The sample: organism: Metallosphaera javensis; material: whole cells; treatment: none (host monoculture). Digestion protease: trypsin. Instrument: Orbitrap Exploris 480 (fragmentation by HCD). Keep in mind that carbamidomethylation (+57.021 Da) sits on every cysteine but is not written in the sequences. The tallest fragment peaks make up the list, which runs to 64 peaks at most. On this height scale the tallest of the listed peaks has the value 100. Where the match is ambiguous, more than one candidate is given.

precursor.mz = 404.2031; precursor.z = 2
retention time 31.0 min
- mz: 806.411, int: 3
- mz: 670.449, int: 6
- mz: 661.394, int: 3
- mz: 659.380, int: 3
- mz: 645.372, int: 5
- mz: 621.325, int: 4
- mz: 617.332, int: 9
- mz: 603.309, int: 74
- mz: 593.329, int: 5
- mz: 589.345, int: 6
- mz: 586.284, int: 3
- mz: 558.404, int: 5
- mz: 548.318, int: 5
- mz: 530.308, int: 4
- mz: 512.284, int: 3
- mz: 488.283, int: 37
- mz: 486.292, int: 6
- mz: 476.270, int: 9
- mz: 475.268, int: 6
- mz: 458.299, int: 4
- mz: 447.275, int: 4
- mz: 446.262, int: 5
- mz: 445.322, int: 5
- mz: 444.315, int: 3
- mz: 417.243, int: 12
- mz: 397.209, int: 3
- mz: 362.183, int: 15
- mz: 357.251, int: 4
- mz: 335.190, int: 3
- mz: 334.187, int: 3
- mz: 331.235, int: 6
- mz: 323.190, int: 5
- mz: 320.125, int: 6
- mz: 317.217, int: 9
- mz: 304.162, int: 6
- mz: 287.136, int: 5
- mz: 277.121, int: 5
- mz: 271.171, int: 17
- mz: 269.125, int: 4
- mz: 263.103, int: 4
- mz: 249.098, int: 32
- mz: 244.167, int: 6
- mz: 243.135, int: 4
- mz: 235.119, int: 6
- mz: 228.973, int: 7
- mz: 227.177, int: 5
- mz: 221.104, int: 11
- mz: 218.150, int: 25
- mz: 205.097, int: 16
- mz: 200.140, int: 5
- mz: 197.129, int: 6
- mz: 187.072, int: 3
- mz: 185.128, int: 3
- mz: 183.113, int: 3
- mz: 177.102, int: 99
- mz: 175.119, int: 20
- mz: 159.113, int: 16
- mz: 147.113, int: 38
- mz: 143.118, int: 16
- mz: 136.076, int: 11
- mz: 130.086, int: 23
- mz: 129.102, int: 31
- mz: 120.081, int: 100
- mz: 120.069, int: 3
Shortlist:
- GFDALER: very high, 99%
PTMs: none
Bond coverage: 5 of 6
Fragment annotation: 175.119 is y(1)+, 304.162 is y(2)+, 417.243 is y(3)+, 488.283 is y(4)+, 603.309 is y(5)+, 205.097 is b(2)+, 320.125 is b(3)+, 287.136 is y(2)-NH3+, 586.284 is y(5)-NH3+, 177.102 is a(2)+, 185.128 is int AL, 187.072 is int DA, 243.135 is int LE, 263.103 is int FD, 120.081 is imm F